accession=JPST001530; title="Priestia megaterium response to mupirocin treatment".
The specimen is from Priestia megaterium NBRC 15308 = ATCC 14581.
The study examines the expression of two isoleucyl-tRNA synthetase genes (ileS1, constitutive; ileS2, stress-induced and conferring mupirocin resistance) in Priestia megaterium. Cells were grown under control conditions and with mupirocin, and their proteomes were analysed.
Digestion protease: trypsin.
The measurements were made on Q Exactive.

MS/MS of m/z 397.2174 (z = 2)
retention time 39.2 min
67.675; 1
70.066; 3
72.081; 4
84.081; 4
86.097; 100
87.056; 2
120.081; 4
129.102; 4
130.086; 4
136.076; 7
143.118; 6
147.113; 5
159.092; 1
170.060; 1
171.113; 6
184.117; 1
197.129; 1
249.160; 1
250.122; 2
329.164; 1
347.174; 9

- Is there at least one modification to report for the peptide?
  No, none to report.

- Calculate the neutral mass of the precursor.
  Neutral mass: 792.420 Da; formula: (m/z − 1.00728) × 2.

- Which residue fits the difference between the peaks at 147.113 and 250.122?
  Subtraction gives 103.009, which matches the residue mass of cysteine (C) (103.009).

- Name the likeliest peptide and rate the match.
  1. LGLYPCK, 98%

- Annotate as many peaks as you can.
  P immonium at 70.07, K-NH3 immonium at 84.08, L/I immonium at 86.10, y1-H2O at 129.10, y1-NH3 at 130.09, Y immonium at 136.08, a2 at 143.12, y1 at 147.11, b2 at 171.11, y2 at 250.12, y3-H2O at 329.16, y3 at 347.17